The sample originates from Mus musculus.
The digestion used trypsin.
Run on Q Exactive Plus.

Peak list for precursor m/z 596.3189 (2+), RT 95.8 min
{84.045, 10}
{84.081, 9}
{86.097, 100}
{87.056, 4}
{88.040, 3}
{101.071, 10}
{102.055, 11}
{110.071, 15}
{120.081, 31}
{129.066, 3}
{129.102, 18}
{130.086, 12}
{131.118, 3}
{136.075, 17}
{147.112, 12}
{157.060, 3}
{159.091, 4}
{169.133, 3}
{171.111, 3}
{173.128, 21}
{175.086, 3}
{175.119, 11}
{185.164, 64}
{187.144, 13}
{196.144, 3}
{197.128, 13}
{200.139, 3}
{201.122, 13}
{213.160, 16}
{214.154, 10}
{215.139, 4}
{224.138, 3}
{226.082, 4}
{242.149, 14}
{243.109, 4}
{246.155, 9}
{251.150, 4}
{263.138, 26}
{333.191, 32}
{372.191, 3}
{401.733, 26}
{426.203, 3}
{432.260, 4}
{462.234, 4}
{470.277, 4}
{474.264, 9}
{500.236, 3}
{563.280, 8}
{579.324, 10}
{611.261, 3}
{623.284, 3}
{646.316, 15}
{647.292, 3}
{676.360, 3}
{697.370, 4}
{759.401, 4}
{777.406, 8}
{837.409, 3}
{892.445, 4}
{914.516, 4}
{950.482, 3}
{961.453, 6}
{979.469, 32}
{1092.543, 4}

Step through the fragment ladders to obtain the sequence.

The precursor appears at m/z 596.3189 with charge 2+; its neutral mass is 1190.623 Da.

y series read C-terminus first; origin at water plus a proton (19.018):
y1 147.112: +128.094 = K
y2 333.191: +186.079 = W
y3 462.234: +129.043 = E
y4 563.280: +101.046 = T
y5 676.360: +113.080 = L/I
y6 777.406: +101.046 = T
y7 892.445: +115.039 = D
y8 979.469: +87.024 = S
y9 1092.543: +113.074 = L/I
MH+ - last y ion: 99.09 = V

matched_peptide = VLSDTLTEWK; calculated_mass = 1190.618 Da. These steps cannot tell L from I.

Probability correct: 99%
Peaks accounted for:
m/z 86.097: immonium L/I
m/z 185.164: a2
m/z 979.469: y8
m/z 333.191: y2
m/z 173.128: internal LS-CO
m/z 129.102: y1-H2O
m/z 213.160: b2
m/z 187.144: internal TL-CO
m/z 197.128: internal TL-H2O
m/z 201.122: internal LS
m/z 147.112: y1
m/z 130.086: y1-NH3
m/z 102.055: immonium E
m/z 84.045: immonium E-H2O
m/z 84.081: immonium K-NH3
m/z 563.280: y4
m/z 777.406: y6
m/z 961.453: y8-H2O
m/z 892.445: y7
m/z 462.234: y3
m/z 215.139: internal TL
m/z 1092.543: y9
m/z 759.401: y6-H2O
m/z 159.091: immonium W
m/z 88.040: immonium D
m/z 676.360: y5